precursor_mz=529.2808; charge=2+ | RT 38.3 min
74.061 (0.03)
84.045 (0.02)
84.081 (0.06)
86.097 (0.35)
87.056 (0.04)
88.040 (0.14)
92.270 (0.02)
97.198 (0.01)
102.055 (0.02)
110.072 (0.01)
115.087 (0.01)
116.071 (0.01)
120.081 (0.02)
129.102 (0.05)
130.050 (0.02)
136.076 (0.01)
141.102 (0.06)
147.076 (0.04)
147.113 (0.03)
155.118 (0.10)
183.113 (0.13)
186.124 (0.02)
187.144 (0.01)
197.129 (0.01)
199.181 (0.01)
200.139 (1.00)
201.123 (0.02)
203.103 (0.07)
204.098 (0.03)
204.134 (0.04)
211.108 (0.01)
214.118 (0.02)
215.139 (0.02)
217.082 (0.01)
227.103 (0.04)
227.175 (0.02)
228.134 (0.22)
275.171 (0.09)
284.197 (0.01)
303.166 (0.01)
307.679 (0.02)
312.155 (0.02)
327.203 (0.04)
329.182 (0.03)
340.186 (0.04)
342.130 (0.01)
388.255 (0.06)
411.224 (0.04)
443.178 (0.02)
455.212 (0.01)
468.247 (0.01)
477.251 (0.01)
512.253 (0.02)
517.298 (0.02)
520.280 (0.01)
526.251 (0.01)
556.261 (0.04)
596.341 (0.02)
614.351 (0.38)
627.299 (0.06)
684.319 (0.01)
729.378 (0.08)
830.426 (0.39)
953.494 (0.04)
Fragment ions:
y1	147.11
y2	204.13
y3	275.17
y4	388.26
y5	517.30
y6	614.35
y6²⁺	307.68
y7	729.38
y8	830.43
b2	228.13
b3	329.18
y1-H2O	129.10
y2-H2O	186.12
y6-H2O	596.34
b2-NH3	211.11
b3-NH3	312.16
a1	87.06
a2	200.14
prec-H2O²⁺	520.28
int IT-CO	187.14
int IT-H2O	197.13
int IT	215.14
int TD	217.08
int PE	227.10
int PEL	340.19
int DPE	342.13
int PELA	411.22
int TDPE	443.18
int DPEL	455.21
int PELAG	468.25
imm. T	74.06
imm. E-H2O	84.05
imm. K-NH3	84.08
imm. L/I	86.10
imm. D	88.04
imm. E	102.06
Potential peptides: {"NITDPELAGK": "very strong, 99%"}
Formula: C45H76N12O17; Theoretical neutral mass: 1056.5451 Da; Error: +1.8 ppm; Bonds covered: 8 of 9; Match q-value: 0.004

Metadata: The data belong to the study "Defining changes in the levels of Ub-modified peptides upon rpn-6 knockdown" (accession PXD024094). Material from Caenorhabditis elegans was analysed. Experimental condition: material: whole worms; genotype: wild type; time: day 5 of adulthood; extract: diGly (K-ε-GG) peptide enrichment; treatment: vector RNAi (control). The digest was prepared with trypsin. Fragment spectra were generated by HCD and measured on Q Exactive HF.